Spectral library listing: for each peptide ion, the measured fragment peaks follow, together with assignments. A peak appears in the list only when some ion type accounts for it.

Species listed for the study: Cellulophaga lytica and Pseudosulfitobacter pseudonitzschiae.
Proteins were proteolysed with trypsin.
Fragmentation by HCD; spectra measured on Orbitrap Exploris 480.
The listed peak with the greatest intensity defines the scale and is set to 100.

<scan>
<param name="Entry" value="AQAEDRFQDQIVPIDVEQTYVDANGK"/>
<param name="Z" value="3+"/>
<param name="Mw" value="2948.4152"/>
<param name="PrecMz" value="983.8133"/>
<mz>101.071 183.077 183.149 200.103 204.134 211.145 244.093 271.140 318.178 326.171 357.178 389.215 425.239 504.241 531.237 554.283 586.264 586.753 595.265 603.308 642.799 651.808 671.309 682.343 701.344 765.877 766.373 774.881 818.379 824.417 867.422 946.443 978.453 995.479 1061.464 1124.522 1189.525 1223.592 1274.614 1302.608 1338.616 1373.682 1401.678 1451.712 1548.755</mz>
<intensity>8 7 21 24 7 11 9 6 10 34 5 14 20 25 17 14 9 21 100 18 6 47 5 11 8 8 36 70 5 13 25 18 9 19 28 30 46 13 10 37 32 18 93 7 89</intensity>
<ann>"imm(Q)" "b2-17" "int. PI-28" "b2" "y2" "int. PI" "int. QD" "b3" "y3" "int. PID" "int. DQI" "y4" "int. VPID" "y5" "b9^2+" "int. PIDVE" "b10-18^2+" "b10-17^2+" "b10^2+" "y6" "b11-18^2+" "b11^2+" "b6" "int. PIDVEQ" "b12^2+" "y14-18^2+" "y7" "y14^2+" "b7" "y15^2+" "y8" "b8" "y9-17" "y9" "b9" "y10" "b10" "y11" "a11" "b11" "y12" "a12" "b12" "y13" "y14"</ann>
</scan>
Chance of being right: 99%